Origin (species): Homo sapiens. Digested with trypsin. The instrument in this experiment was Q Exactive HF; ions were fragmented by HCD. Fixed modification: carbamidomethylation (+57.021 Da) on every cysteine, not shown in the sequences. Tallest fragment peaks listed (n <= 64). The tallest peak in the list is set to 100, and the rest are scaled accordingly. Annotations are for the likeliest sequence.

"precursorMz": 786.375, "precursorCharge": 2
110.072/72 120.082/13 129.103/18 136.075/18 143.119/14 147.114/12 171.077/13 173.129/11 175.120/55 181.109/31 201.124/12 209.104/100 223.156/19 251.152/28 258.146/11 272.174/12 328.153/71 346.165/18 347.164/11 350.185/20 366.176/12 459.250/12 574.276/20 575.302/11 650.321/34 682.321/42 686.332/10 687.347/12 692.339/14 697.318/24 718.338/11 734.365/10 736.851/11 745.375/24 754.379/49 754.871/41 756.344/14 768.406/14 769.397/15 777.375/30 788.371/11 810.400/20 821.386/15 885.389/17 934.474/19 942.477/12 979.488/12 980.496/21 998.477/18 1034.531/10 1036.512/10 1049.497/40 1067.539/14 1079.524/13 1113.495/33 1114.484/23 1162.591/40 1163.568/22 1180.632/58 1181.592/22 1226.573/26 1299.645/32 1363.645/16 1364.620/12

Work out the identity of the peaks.
175.120 [y1]; 756.344 [y6]; 885.389 [y7]; 998.477 [y8]; 1113.495 [y9]; 1226.573 [y10]; 1363.645 [y11]; 682.321 [y11^2+]; 209.104 [b2]; 346.165 [b3]; 459.250 [b4]; 574.276 [b5]; 687.347 [b6]; 1034.531 [b9]; 692.339 [y6-64]; 821.386 [y7-64]; 934.474 [y8-64]; 1049.497 [y9-64]; 1299.645 [y11-64]; 650.321 [y11-64^2+]; 328.153 [b3-18]; 181.109 [a2]; 777.375 [p-18^2+]; 223.156 [internal HL-28]; 251.152 [internal HL]; 110.072 [Imm-H]; 120.082 [Imm-F]

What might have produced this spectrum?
{"HAHLDIEAFTM[Oxidation]DR": "99%"}